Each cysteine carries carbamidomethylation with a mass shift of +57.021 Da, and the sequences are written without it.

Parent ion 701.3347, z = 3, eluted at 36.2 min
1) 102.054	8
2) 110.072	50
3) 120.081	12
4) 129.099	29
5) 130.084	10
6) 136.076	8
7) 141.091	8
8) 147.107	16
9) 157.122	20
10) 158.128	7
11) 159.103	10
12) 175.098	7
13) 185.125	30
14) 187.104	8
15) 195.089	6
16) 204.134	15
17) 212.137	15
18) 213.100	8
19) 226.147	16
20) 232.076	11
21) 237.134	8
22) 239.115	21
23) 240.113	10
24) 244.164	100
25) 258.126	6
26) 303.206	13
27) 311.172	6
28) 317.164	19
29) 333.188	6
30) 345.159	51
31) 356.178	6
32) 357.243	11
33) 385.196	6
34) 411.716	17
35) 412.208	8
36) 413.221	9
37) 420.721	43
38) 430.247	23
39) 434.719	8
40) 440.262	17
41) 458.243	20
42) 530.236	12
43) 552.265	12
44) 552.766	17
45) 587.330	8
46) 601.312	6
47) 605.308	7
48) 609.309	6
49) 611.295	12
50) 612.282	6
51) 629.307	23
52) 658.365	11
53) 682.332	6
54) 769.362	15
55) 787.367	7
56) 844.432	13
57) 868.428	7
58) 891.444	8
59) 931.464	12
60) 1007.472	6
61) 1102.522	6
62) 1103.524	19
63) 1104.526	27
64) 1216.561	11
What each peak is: -
Proposed sequence: unassigned

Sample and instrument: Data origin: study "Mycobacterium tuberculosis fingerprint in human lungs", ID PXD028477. The study's record names Homo sapiens and Mycobacterium tuberculosis H37Rv. Proof-of-concept study testing whether pulmonary tuberculosis can be diagnosed from exhaled breath condensate (EBC) by detecting Mycobacterium tuberculosis lipids, lipoarabinomannan and proteins. Label-free proteomics compared individual EBCs from smear-positive adult TB patients and culture- or smear-positive children with healthy adults, healthy children and adults with bacterial pneumonia, and followed some children during anti-TB treatment. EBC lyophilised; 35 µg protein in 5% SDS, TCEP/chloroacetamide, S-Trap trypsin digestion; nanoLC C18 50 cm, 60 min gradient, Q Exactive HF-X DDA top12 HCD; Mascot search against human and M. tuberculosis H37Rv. Recorded for this sample: material: exhaled breath condensate; extract: total protein, trypsin digest. The protease here was trypsin. Tandem mass spectra were obtained on Q Exactive HF-X.